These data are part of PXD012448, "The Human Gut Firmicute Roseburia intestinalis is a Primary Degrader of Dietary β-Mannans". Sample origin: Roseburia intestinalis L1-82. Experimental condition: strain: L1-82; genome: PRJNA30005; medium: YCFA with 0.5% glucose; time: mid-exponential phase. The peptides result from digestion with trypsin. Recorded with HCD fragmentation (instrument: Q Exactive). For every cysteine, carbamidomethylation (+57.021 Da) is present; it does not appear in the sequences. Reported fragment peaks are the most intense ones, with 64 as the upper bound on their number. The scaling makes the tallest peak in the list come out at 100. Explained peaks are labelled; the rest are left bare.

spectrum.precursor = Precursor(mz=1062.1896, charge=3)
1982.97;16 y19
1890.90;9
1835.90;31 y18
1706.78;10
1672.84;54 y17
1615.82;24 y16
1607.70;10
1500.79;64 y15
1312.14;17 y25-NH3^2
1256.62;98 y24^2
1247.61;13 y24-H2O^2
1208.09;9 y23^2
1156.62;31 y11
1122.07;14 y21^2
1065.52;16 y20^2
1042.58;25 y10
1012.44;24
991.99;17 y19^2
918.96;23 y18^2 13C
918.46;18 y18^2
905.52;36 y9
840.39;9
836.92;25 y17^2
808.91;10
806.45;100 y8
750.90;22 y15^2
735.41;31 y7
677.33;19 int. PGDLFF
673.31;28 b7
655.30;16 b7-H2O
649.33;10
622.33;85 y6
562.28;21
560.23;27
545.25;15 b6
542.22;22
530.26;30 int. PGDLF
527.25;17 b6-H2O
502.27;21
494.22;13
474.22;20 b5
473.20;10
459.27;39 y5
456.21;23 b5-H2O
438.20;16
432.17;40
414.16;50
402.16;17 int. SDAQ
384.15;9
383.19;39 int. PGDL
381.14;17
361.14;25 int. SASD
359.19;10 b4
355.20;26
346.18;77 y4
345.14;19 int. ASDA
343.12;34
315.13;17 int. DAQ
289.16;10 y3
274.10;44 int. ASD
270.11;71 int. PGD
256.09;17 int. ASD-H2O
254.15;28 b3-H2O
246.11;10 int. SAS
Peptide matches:
1) ISASDAQPGDLFFYGN[Deamidated]GSSINHVAIYIGGGR - confident, 99%
Intensity explained: 78%; Backbone bonds with an ion: 21 of 30; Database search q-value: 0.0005; Observed mass: 3183.547 Da; Residues the ladder does not order: I1-S4, G9-D10, G17-I20, G29-R31